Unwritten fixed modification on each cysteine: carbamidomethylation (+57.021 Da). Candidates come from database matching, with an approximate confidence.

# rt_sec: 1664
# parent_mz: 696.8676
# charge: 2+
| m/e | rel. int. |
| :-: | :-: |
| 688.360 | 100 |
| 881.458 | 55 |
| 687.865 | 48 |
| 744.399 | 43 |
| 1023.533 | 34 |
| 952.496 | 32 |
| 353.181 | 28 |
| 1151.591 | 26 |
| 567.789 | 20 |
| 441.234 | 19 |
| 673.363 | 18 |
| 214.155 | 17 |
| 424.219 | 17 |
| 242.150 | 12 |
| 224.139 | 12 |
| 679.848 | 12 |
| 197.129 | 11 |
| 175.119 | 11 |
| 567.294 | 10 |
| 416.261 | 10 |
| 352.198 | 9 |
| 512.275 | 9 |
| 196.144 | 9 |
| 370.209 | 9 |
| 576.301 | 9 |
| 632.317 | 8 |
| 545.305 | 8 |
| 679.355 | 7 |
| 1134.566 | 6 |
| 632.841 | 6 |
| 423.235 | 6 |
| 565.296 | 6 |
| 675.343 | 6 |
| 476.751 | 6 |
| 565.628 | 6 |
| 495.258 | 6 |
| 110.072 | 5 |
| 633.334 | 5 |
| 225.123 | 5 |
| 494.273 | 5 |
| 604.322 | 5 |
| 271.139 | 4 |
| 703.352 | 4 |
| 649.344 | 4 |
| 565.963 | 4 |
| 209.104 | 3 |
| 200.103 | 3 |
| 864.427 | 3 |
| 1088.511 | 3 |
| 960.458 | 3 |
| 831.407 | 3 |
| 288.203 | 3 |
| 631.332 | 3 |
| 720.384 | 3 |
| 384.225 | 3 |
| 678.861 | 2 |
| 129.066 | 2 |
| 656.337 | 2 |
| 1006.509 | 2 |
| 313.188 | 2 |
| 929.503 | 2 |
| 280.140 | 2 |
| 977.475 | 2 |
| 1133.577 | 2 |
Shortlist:
  QLQAAHAQEQIR | 99%
Mods: none | Theoretical neutral mass: 1391.7270 Da | Precursor error: -4.5 ppm | Matched intensity: 88% | Protein: Alpha-S1-casein (CSN1S1, P47710) | Order not shown by the fragments: none
Annotated peaks: 110.072 is imm H, 175.119 is y1, 200.103 is int(QA), 209.104 is int(AH), 214.155 is a2, 224.139 is b2-H2O, 225.123 is b2-NH3, 242.150 is b2, 271.139 is int(QAA), 280.140 is int(AAH), 288.203 is y2, 313.188 is int(LQA), 352.198 is b3-H2O, 353.181 is b3-NH3, 370.209 is b3, 384.225 is int(LQAA), 416.261 is y3, 423.235 is b4-H2O, 424.219 is b4-NH3, 441.234 is y7^2+, 476.751 is y8^2+, 494.273 is b5-H2O, 495.258 is b5-NH3, 545.305 is y4, 567.294 is y10-H2O^2+, 567.789 is y10-NH3^2+, 576.301 is y10^2+, 631.332 is b6-H2O, 632.317 is b6-NH3, 632.841 is y11^2+, 649.344 is b6, 656.337 is y5-NH3, 673.363 is y5, 687.865 is p-H2O^2+, 688.360 is p-NH3^2+, 703.352 is b7-NH3, 720.384 is b7, 744.399 is y6, 831.407 is b8-NH3, 864.427 is y7-NH3, 881.458 is y7, 952.496 is y8, 960.458 is b9-NH3, 977.475 is b9, 1006.509 is y9-NH3, 1023.533 is y9, 1088.511 is b10-NH3, 1133.577 is y10-H2O, 1134.566 is y10-NH3, 1151.591 is y10

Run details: The origin of the sample is Homo sapiens. Which fragmentation method? HCD.